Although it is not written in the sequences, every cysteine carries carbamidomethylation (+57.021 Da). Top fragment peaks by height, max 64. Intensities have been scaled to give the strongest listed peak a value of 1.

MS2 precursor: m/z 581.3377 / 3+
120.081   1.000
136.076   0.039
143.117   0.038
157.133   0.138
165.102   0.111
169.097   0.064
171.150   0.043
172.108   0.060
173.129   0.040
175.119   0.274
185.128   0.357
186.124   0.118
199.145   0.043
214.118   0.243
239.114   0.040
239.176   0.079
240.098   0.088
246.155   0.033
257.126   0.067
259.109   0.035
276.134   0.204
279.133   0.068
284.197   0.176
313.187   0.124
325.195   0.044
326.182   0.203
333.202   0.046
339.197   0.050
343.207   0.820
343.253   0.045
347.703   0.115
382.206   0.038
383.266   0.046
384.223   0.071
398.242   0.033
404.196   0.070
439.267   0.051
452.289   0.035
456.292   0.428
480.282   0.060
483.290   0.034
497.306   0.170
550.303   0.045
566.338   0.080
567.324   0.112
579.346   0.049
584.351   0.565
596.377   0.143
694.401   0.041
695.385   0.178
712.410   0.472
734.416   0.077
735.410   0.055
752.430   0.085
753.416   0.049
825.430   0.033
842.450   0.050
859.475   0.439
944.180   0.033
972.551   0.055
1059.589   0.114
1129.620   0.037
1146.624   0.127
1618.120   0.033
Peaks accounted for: 120.081 imm(F) | 157.133 a2 | 169.097 internal PA | 171.150 internal VV-CO | 172.108 y3 2+ | 175.119 y1 | 185.128 b2 | 186.124 internal VN-CO | 199.145 internal VV | 214.118 internal VN | 246.155 y2 | 257.126 internal QQ | 276.134 internal FQ | 284.197 b3 | 313.187 internal VVN | 325.195 y3-H2O | 326.182 y3-NH3 | 343.207 y3 | 383.266 b4 | 384.223 internal AVVN | 404.196 internal FQQ | 439.267 y4-NH3 | 456.292 y4 | 480.282 b5-NH3 | 497.306 b5 | 567.324 y5-NH3 | 579.346 b6-NH3 | 584.351 y5 | 596.377 b6 | 695.385 y6-NH3 | 712.410 y6 | 752.430 b8-H2O | 753.416 b8-NH3 | 842.450 y7-NH3 | 859.475 y7 | 972.551 y8 | 1059.589 y9 | 1146.624 y10
Ranking:
1. IAVVNVSSIFQQLPAR (high, 99%)
Mods: none
Chemical formula: C79H132N22O22
Calculated mass: 1740.9887 Da
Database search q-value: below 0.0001

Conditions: Digestion of the proteins employed trypsin. Precursors were fragmented using HCD; instrument: Q Exactive.